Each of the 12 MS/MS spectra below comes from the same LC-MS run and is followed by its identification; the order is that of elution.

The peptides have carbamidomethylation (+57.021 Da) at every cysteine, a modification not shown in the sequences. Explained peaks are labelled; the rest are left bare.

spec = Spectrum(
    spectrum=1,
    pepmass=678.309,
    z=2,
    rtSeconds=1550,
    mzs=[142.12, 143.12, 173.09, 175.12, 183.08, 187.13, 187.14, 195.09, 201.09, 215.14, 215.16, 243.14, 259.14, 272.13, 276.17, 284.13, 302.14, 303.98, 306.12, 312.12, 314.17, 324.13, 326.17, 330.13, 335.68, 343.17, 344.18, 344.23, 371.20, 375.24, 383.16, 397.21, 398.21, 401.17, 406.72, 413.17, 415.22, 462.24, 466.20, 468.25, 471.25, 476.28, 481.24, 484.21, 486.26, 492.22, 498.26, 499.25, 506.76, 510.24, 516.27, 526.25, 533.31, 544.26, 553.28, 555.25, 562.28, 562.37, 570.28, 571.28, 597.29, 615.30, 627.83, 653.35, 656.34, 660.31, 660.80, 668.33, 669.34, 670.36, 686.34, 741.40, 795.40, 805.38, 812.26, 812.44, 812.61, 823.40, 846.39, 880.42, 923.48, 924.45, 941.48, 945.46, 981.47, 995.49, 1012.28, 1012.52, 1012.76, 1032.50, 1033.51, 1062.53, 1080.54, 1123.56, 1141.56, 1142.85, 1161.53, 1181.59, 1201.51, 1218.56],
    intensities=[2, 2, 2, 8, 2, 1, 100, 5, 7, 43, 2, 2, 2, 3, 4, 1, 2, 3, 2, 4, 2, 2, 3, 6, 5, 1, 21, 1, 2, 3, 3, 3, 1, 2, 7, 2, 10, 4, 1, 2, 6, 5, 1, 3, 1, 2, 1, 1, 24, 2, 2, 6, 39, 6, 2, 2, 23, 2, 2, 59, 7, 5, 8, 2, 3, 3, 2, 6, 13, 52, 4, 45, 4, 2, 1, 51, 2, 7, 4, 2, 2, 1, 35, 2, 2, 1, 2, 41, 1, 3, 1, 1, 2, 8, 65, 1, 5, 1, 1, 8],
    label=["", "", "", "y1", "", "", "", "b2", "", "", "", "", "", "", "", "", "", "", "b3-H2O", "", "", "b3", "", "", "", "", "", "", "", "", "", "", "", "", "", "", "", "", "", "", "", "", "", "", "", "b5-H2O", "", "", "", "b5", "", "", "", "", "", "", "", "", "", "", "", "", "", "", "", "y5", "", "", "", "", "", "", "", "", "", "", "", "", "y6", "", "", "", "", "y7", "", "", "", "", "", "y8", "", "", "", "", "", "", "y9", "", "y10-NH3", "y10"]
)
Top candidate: HGESVWNQENR [probable]

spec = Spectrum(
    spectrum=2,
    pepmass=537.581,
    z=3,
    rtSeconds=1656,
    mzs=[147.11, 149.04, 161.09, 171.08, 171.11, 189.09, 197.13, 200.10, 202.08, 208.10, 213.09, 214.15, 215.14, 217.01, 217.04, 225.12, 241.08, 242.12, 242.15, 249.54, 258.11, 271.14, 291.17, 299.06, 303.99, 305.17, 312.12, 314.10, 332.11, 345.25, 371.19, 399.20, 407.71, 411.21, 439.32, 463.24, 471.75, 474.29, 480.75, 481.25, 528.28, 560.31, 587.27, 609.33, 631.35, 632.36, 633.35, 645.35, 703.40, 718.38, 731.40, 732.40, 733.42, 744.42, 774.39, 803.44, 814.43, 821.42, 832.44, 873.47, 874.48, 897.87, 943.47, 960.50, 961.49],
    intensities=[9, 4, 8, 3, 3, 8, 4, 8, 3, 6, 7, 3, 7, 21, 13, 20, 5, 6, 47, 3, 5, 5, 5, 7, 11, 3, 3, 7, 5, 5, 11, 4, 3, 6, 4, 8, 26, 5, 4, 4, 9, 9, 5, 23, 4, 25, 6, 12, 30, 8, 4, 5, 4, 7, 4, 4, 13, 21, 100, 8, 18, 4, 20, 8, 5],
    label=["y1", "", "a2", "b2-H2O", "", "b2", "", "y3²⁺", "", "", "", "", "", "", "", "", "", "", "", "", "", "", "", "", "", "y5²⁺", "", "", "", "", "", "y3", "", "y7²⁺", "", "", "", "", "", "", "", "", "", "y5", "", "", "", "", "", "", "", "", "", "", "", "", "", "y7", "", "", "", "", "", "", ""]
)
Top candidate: TSASGQEEPDPLHDK [probable]
Probably mixed in: IQEAGTEVVK/2 at m/z 537.30, with b2 242.15, y3 345.25, b3 371.19, y4 474.29, y6 632.36, y7 703.40, y8 832.44, y9 960.50

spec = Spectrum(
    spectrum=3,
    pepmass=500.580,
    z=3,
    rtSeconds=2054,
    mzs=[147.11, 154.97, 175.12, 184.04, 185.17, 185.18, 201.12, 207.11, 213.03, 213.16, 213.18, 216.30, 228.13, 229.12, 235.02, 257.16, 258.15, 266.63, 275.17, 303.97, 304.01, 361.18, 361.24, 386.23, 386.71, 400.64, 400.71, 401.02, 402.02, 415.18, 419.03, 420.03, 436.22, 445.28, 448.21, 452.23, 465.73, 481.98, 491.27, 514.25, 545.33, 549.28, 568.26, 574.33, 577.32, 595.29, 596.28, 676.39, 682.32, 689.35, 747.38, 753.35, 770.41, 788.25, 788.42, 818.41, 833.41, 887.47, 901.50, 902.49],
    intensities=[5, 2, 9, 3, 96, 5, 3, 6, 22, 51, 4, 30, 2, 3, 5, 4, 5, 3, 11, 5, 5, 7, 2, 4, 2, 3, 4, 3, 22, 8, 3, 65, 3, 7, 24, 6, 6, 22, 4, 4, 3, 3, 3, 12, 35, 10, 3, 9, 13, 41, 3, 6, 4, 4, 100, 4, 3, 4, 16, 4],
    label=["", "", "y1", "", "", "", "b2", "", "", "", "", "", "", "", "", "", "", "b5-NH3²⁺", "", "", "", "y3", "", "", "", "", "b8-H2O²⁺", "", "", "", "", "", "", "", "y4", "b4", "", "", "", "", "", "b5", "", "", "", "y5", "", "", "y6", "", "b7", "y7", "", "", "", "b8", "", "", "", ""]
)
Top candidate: SLHNPPTASFSADR [probable]
Probably mixed in: VLVDEAVQK/2 at m/z 500.79, with y1 147.11, b2 213.16, y2 275.17, y4 445.28, y6 689.35, y7 788.42, y8 901.50

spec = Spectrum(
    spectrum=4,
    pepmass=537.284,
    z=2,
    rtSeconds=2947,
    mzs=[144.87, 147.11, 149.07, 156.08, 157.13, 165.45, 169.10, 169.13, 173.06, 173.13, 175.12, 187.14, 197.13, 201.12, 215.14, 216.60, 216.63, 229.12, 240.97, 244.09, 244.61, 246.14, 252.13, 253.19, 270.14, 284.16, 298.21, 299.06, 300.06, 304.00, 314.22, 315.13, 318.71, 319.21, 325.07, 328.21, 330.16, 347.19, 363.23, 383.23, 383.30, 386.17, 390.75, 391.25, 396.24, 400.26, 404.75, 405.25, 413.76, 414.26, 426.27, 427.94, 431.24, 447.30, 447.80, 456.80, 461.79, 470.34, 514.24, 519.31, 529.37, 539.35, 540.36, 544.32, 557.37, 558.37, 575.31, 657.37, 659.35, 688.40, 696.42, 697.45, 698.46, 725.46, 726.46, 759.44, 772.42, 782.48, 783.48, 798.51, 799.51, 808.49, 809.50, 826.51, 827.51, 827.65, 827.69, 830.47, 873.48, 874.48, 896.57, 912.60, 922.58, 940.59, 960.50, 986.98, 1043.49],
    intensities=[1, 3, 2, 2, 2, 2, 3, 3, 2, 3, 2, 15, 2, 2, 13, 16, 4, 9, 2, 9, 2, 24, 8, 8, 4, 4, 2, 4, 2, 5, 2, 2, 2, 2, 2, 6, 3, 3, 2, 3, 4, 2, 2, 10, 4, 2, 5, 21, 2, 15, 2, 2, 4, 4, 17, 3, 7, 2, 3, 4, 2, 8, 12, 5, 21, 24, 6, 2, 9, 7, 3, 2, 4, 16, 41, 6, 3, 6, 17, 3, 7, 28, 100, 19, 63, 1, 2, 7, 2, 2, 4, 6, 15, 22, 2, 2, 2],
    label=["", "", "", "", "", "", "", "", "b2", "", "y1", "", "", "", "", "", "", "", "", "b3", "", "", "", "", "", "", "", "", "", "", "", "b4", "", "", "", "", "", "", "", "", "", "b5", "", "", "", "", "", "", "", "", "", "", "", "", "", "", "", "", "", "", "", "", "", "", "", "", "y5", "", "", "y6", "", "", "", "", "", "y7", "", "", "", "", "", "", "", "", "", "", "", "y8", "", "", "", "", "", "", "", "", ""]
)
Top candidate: DGAAALTGLER [probable]

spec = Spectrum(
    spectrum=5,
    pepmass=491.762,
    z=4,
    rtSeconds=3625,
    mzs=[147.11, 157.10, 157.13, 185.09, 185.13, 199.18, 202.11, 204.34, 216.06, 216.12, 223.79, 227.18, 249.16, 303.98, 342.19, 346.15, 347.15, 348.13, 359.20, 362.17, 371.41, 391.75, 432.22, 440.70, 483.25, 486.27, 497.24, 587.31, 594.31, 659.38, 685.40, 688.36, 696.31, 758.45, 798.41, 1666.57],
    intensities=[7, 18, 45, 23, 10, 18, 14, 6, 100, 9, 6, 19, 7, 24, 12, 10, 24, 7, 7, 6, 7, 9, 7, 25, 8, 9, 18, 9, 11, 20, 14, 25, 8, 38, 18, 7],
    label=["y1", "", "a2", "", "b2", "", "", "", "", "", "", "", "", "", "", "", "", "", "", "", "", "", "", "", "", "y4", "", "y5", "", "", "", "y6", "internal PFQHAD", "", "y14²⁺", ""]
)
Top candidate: AIPSPFQHADIVTTTTHK [probable]

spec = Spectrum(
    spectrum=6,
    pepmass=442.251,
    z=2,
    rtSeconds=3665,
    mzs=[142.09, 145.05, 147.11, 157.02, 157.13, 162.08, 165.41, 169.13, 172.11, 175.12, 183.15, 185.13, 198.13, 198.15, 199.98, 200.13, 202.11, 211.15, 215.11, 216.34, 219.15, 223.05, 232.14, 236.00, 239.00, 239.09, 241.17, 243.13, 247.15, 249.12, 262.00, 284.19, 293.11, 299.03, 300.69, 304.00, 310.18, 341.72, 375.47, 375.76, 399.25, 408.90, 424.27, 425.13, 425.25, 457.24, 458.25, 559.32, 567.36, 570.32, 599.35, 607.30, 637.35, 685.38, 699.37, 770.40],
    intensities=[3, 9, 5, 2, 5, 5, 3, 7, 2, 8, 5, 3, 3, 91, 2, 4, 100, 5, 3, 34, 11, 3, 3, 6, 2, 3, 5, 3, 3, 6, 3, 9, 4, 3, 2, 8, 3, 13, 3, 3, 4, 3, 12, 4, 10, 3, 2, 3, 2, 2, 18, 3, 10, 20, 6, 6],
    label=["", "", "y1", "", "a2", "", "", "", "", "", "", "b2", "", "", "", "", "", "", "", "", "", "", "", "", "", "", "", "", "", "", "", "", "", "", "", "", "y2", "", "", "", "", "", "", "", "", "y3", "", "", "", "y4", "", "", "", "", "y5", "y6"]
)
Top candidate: LAELFYK [probable]

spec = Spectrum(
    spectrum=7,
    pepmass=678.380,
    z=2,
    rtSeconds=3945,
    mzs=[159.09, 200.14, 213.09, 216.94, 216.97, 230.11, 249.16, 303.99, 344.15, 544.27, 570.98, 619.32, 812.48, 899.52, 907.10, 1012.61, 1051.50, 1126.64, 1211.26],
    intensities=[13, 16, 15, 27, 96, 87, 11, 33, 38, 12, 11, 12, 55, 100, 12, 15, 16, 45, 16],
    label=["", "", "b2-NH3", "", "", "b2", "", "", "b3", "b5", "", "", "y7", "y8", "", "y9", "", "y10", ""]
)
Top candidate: TQNISPLELNVK [probable]

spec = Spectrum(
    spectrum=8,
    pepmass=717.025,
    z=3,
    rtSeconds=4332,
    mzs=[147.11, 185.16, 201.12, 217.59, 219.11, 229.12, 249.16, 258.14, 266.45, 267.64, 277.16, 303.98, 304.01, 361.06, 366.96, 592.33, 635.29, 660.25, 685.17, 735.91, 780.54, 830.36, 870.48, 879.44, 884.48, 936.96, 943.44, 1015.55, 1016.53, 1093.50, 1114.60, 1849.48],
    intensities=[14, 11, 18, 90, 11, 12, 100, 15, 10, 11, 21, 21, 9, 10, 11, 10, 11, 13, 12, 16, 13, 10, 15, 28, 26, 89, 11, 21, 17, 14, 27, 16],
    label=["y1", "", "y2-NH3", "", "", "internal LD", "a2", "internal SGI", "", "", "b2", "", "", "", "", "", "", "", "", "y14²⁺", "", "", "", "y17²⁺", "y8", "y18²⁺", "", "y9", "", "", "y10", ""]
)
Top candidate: YLDGDDSGIVVMGINRPEAK [probable]

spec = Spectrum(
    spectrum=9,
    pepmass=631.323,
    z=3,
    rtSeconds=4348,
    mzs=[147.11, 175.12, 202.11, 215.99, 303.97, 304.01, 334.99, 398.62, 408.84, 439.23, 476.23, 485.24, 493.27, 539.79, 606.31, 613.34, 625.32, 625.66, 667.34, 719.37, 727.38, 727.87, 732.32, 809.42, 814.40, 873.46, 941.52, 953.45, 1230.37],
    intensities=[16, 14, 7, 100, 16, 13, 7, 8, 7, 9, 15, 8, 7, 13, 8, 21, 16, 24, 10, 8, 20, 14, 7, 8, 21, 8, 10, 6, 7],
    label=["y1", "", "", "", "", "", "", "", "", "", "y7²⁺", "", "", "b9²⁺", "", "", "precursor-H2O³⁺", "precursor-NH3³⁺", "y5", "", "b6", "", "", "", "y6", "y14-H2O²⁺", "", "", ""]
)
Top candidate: QLDRDVLTHFVEYEK [probable]

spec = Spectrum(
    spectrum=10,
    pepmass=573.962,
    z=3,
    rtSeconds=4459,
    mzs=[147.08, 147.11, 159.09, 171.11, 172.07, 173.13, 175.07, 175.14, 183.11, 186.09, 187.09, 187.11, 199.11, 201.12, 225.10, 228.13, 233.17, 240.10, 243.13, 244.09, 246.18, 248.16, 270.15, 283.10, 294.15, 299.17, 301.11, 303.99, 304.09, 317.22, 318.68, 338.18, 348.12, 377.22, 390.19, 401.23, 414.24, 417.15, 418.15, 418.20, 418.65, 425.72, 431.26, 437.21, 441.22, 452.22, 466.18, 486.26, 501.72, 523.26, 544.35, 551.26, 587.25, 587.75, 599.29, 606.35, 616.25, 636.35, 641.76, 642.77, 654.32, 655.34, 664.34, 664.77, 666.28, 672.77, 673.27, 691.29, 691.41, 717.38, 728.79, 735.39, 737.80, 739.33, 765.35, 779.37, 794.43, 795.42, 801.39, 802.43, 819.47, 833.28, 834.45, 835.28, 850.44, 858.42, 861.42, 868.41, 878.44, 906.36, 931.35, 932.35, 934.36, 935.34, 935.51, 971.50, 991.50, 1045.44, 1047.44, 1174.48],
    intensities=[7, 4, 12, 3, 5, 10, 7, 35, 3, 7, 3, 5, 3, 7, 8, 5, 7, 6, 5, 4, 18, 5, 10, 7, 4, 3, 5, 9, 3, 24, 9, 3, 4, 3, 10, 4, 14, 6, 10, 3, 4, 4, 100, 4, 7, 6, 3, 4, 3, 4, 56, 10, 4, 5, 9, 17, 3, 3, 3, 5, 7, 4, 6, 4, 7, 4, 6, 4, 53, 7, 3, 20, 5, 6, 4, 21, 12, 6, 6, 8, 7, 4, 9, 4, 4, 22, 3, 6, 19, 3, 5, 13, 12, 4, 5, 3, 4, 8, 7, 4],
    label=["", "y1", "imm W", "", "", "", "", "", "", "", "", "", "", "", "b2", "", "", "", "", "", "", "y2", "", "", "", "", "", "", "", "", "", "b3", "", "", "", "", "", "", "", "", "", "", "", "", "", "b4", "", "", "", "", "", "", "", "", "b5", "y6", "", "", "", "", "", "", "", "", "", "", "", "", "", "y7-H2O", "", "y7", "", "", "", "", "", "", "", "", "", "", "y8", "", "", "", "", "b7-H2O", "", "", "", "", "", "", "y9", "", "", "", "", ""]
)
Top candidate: SHINFWTVEGSTLTK [probable]

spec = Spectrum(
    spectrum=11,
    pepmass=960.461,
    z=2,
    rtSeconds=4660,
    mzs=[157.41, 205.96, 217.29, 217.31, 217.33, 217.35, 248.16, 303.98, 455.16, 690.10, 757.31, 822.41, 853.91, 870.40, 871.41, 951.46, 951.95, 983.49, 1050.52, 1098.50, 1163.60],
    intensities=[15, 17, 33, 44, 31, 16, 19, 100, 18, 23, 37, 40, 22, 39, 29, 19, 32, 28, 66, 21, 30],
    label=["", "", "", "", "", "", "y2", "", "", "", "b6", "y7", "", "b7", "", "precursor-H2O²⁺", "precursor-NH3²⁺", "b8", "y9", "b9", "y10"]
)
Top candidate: VDEFEHILDAQNFNTK [probable]

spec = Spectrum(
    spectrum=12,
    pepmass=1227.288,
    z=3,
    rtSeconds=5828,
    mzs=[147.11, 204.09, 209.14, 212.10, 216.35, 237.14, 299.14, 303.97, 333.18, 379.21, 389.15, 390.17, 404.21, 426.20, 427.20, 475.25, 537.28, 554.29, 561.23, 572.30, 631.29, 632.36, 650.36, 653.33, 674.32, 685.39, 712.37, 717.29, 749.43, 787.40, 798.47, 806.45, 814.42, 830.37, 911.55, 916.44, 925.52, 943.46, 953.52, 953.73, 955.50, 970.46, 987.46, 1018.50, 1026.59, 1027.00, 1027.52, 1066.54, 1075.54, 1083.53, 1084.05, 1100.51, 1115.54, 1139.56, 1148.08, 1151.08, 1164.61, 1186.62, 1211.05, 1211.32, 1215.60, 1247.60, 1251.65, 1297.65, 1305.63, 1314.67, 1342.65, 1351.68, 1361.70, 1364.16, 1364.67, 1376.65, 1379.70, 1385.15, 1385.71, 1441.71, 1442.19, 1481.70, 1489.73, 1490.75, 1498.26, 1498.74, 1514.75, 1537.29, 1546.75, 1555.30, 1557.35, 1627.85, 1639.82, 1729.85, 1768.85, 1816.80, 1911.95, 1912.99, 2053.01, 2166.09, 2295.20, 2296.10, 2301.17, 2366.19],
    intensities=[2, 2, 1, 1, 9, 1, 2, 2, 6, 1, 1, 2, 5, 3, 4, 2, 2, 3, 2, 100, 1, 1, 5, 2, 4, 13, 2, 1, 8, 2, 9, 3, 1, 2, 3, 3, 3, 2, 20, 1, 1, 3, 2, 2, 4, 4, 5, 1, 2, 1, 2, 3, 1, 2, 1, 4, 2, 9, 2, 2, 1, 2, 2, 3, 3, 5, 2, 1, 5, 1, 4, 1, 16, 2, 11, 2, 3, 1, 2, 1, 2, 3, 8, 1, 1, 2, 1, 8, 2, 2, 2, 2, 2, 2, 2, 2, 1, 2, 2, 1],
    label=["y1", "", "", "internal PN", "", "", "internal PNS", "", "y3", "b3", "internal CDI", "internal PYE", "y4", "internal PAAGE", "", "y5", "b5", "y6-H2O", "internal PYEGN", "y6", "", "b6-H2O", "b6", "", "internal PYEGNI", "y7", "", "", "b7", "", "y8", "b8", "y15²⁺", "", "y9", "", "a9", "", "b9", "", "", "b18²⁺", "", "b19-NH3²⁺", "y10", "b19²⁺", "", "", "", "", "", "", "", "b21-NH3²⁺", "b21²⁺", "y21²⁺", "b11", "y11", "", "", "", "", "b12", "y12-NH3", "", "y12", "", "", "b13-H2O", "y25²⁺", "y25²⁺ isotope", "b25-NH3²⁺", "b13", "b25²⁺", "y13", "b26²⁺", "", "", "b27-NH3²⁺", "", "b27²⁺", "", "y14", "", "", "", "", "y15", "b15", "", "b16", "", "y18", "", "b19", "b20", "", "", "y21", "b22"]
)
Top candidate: LQHGTIVGFPNSQPYEGNILEAQCDILIPAAGEK [confident]

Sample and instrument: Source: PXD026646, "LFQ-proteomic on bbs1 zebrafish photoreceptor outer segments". Organism: Danio rerio. Experimental condition: material: photoreceptor outer segments (retina); genotype: bbs1 knockout; time: adult, 5 months; extract: sucrose gradient enriched outer segments. Digested with trypsin. Run on Q Exactive HF, fragmented with HCD.